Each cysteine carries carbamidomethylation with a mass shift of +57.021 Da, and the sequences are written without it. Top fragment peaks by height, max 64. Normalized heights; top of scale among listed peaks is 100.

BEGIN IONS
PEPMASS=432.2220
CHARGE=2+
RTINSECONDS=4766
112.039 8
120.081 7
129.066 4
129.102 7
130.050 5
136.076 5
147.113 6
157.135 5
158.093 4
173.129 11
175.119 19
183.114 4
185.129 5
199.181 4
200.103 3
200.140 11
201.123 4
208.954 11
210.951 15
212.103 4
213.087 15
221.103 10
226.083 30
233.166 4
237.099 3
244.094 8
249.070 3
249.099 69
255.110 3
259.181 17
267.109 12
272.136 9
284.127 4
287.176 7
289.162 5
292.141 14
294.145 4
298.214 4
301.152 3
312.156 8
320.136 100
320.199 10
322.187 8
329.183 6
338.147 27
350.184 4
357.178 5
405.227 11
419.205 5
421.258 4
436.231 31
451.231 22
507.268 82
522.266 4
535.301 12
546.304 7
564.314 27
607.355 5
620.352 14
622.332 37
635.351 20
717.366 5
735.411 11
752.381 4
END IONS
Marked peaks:
507.268,y4
436.231,y3
226.083,b2-H2O
175.119,y1
620.352,y5
272.136,y2-NH3
244.094,b2
120.081,imm F
329.183,a3
289.162,y2
419.205,y3-NH3
717.366,y6-NH3
130.050,b1
357.178,b3
158.093,y1-NH3
Ranking:
- [+42.0106]-SNIAFNR (confident)
Modifications: acetylation on the N-terminus
Formula: C37H58N12O12
Calculated mass: 862.4297 Da
Mass error: -0.3 ppm
Intensity explained: 28%
Cleavages seen: 6 of 6
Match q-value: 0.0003
Protein's organism: Caenorhabditis elegans

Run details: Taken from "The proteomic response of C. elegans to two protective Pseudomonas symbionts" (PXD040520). Sampled organism(s): Caenorhabditis elegans. Recorded for this sample: material: whole body; genotype: wild type; treatment: Escherichia coli OP50 (control); time: 12 h post L4 (young adult); medium: peptone-free medium plates. The protease here was trypsin. Recorded with HCD fragmentation (instrument: Orbitrap Fusion Lumos).